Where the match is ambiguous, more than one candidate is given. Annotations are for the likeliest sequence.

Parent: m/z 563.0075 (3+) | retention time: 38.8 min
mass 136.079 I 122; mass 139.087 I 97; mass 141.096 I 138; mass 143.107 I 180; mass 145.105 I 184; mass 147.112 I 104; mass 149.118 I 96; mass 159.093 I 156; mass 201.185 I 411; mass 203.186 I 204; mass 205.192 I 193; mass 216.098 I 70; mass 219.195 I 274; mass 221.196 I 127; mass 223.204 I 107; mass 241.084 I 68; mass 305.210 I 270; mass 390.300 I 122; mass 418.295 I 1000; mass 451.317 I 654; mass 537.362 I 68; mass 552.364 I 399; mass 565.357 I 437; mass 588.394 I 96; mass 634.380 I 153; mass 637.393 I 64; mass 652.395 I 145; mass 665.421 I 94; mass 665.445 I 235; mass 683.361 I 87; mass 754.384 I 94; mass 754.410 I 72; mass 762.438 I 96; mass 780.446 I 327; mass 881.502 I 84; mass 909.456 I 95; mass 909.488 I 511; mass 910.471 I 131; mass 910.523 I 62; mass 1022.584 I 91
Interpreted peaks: 216.098 internal SQ; 305.210 intact tag; 390.300 a(1); 418.295 b(1); 451.317 y(1); 537.362 a(2); 552.364 y(2); 565.357 b(2); 634.380 b(3)-H2O; 652.395 b(3); 665.445 y(3); 762.438 b(4)-H2O; 780.446 b(4); 881.502 a(5); 909.488 b(5); 1022.584 b(6)
ID: (itraq8)-IFSQEILTK(itraq8), almost certain
Mods: an iTRAQ 8-plex tag on the N-terminus and an iTRAQ 8-plex tag on K9 | Chemical formula: C64[13C]14H131N17[15N]2O21 | Bonds covered: 8 of 8 | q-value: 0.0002 | Taxon: Felis catus

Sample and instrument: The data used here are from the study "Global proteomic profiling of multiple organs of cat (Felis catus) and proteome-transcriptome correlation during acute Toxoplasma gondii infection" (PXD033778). The sample was sourced from Felis catus. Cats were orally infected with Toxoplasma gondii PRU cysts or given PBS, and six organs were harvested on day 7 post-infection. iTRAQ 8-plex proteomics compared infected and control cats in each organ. The sample: time: 7 days post-infection. Peptides were produced with trypsin as the protease. Recorded on TripleTOF 5600.